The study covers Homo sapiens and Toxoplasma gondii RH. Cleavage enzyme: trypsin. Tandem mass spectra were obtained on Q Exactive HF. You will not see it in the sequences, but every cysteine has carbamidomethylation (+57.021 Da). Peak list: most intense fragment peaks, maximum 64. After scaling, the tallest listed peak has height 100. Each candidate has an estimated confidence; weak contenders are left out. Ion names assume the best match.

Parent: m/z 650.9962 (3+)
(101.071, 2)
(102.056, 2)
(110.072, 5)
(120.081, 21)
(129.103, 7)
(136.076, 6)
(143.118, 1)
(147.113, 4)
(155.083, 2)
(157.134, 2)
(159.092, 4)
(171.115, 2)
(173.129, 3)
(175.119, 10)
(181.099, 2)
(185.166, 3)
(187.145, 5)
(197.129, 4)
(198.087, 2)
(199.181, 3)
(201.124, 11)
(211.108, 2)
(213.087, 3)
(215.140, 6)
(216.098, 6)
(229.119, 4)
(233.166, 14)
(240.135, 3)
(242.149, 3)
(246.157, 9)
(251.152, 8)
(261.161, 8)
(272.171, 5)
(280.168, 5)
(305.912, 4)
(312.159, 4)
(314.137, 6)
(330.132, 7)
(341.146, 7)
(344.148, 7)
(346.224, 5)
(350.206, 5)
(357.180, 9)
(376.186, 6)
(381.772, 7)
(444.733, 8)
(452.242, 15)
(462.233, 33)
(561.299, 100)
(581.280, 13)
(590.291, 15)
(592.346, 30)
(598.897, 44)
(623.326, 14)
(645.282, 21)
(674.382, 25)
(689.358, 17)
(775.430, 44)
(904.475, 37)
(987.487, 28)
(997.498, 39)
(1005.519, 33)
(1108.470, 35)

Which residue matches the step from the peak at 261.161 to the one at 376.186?
It works out to 115.025, which fits aspartate (D) (residue mass 115.027).

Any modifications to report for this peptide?
No reportable modification.

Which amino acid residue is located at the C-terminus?
Arginine [R].

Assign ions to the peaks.
m/z 175.119: y1 +R
m/z 246.157: y2 +A
m/z 462.233: y4 +SE
m/z 561.299: y5 +V
m/z 674.382: y6 +L
m/z 775.430: y7 +T
m/z 904.475: y8 +E
m/z 1005.519: y9 +T
m/z 261.161: b2 +FL
m/z 376.186: b3 +D
m/z 590.291: b5 +DV
m/z 689.358: b6 +V
m/z 233.166: a2
m/z 187.145: int(TL-CO)
m/z 197.129: int(TL-H2O)
m/z 201.124: int(LD-CO)
m/z 215.140: int(TL)
m/z 229.119: int(LD)
m/z 330.132: int(DDV)
m/z 344.148: int(LDD)
m/z 357.180: int(VQE)
m/z 101.071: imm(Q)
m/z 102.056: imm(E)
m/z 120.081: imm(F)

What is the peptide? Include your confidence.
FLDDVVQETETLVSEAR - very high

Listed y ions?
y1, y2, y4, y5, y6, y7, y8 and y9.

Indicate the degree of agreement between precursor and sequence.
The expected m/z is 650.9933, making the error +4.4 ppm.

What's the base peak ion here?
What appears at m/z 561.299 is y5, namely the last 5 residues (VSEAR), charge 1+.

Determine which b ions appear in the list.
b2, b3, b5 and b6.